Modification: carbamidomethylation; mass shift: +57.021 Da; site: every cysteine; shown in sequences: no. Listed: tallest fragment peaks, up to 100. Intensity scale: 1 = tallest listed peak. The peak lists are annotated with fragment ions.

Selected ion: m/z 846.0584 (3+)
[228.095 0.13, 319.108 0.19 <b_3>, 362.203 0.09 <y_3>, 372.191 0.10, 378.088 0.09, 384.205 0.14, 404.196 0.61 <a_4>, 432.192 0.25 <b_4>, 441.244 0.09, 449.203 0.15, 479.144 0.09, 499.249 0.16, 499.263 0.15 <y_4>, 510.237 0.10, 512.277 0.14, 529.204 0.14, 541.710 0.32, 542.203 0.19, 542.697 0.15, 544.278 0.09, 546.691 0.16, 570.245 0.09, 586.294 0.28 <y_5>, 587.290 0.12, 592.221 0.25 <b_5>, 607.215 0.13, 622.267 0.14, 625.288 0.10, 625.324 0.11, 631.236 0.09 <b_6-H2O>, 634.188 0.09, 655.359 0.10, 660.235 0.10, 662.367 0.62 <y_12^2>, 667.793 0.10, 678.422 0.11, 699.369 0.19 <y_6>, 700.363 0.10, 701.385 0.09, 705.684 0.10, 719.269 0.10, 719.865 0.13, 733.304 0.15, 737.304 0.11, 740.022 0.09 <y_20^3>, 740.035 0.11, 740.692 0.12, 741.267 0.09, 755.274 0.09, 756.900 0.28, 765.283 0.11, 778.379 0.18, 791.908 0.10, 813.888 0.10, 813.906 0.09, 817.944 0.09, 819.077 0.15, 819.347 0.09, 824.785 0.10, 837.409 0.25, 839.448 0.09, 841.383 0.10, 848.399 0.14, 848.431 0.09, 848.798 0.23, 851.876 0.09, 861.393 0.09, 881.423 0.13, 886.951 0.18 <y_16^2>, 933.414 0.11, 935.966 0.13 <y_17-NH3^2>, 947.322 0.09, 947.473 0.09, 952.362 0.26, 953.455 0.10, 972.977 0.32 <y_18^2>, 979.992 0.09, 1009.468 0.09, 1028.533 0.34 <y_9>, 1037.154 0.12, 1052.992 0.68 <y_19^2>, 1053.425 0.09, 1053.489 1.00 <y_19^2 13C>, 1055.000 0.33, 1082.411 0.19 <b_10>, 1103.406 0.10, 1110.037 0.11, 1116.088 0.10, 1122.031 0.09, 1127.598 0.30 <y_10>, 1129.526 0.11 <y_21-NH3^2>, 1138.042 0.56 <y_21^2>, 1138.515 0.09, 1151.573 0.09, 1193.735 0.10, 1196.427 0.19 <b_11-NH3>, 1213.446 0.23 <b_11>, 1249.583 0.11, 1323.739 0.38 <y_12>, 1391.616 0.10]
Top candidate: TCGLCGDFNGMPVVSELLSHNTK (confidence 0.99)
Chemical formula: C106H170N30O36S3; Calculated mass: 2535.1556 Da; Error: -0.9 ppm; Explained intensity: 44%; Bonds covered: 13 of 22; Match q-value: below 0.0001; Measured neutral mass: 2535.153 Da; Order not shown by the fragments: T1-C2, G6-D7, F8-G10, P12-V13, S15-L17, N21-K23

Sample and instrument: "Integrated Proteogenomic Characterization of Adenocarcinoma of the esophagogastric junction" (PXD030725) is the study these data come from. The sample was sourced from Homo sapiens. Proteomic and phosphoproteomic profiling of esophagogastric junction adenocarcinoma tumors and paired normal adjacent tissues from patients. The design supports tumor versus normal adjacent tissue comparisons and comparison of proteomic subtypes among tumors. Sample conditions: material: esophagogastric junction tissue. Enzymatic digestion was performed using trypsin. The mass spectrometer used for acquisition was autoflex.